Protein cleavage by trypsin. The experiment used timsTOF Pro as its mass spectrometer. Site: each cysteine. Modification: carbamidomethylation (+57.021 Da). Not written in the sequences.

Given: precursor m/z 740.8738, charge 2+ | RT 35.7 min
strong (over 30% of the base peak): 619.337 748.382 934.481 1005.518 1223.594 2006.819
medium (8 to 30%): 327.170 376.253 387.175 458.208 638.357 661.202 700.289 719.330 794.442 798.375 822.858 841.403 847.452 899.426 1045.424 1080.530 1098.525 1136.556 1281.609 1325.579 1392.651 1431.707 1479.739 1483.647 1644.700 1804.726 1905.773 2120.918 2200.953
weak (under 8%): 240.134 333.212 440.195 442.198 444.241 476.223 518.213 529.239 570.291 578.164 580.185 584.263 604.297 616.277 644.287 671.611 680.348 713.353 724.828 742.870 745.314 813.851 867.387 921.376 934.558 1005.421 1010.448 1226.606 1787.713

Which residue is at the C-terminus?
The residue is lysine (K).

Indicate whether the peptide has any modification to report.
No reportable modification.

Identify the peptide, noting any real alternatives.
- ASVSMASVEGTQSVK 99%

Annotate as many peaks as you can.
ion	m/z
b3-H2O	240.134
b4-H2O	327.170
y3	333.212
y4-NH3	444.241
b5-H2O	458.208
b5	476.223
b6-H2O	529.239
b7-H2O	616.277
y6	619.337
y7	748.382
y8	847.452
y9	934.481
y10	1005.518
y11	1136.556
y12	1223.594
y14-NH3	1392.651
Another precursor seems to contribute: VLTTCCGEAEAQTCFDTKK, 3+, precursor 740.33. Ions: y3 376.253, y6 798.375, y7 899.426, b8 921.376, y9 1098.525, y14 1644.700, y15 1804.726, y16 1905.773, y17 2006.819